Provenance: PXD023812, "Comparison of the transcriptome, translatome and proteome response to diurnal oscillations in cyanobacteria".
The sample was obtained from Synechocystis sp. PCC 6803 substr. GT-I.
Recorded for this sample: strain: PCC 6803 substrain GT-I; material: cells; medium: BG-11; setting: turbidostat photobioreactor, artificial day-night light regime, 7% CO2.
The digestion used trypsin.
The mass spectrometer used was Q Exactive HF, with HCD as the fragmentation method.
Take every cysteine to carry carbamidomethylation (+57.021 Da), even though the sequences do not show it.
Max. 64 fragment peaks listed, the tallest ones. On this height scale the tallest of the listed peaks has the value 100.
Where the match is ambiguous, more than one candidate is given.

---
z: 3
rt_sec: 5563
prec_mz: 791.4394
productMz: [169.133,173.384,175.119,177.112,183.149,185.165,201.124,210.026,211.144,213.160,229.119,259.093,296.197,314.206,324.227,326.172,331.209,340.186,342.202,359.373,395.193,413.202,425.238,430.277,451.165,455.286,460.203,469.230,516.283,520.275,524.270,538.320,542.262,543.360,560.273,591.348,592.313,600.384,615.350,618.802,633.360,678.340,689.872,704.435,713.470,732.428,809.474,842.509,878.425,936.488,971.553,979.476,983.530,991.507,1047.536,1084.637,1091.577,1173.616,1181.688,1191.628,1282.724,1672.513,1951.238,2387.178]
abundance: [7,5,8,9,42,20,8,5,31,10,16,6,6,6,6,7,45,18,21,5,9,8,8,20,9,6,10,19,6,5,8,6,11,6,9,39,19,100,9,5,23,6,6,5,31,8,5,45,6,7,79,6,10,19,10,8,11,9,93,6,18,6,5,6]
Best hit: LVTYGVVSGDVTPIEEIGLVGVR [99%]
PTMs: none; Elemental formula: C107H178N26O34; Precursor mass error: -1.5 ppm; Bonds covered: 16 of 22; Source protein: Allophycocyanin alpha chain (apcA, Q01951); Position in protein: 91-113; Species: Synechocystis sp.; Neutral mass: 2371.296 Da
What each peak is: y1+ = 175.119; int PI-CO = 183.149; a2+ = 185.165; int VT = 201.124; int PI = 211.144; b2+ = 213.160; int EE = 259.093; b3-H2O+ = 296.197; b3+ = 314.206; y3+ = 331.209; int PIE = 340.186; int DVTP = 413.202; y4+ = 430.277; int PIEE = 469.230; b5-H2O+ = 516.283; y5+ = 543.360; y11++ = 591.348; y6+ = 600.384; b6-H2O+ = 615.350; b6+ = 633.360; a7+ = 704.435; y7+ = 713.470; b7+ = 732.428; y8+ = 842.509; y9+ = 971.553; b10+ = 991.507; y10+ = 1084.637; b12-H2O+ = 1173.616; y11+ = 1181.688; b12+ = 1191.628; y12+ = 1282.724